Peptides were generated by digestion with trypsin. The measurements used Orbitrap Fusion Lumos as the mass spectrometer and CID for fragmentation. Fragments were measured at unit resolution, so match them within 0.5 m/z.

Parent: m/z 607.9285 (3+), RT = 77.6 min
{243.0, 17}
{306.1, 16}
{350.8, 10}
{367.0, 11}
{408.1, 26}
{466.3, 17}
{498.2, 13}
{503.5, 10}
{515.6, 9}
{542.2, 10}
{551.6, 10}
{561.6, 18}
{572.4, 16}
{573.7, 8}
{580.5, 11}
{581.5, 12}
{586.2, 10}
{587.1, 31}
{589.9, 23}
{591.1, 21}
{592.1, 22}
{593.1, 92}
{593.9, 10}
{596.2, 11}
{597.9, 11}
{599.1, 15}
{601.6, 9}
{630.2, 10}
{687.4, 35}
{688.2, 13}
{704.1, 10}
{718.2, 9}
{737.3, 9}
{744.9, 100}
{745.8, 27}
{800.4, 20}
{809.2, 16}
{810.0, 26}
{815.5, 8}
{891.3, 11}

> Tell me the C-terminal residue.
K, that is, lysine.

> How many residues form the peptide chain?
Peptide length = 14 residues.

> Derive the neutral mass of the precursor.
Subtract 1.00728 from the m/z and multiply the result by 3: 1820.764 Da.

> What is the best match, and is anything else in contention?
(cam)-FEDNHAC(cam)VYMGFFK
Confidence: 85%

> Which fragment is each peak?
744.9: y12²⁺, 687.4: y11²⁺, 561.6: y9²⁺, 466.3: b7²⁺, 306.1: a2, 498.2: y4, 891.3: y7, 630.2: y10²⁺, 350.8: b5²⁺, 515.6: b8²⁺

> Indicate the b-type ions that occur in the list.
b5, b7 and b8.

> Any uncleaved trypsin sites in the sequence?
No.

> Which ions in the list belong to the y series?
y4, y7, y9, y10, y11 and y12.

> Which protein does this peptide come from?
Uncharacterized protein (PIBRA_LOCUS9432, A0A9P0TKD3, Pieris brassicae), residues 537 to 550; the same sequence is also encoded elsewhere (other genes: 1).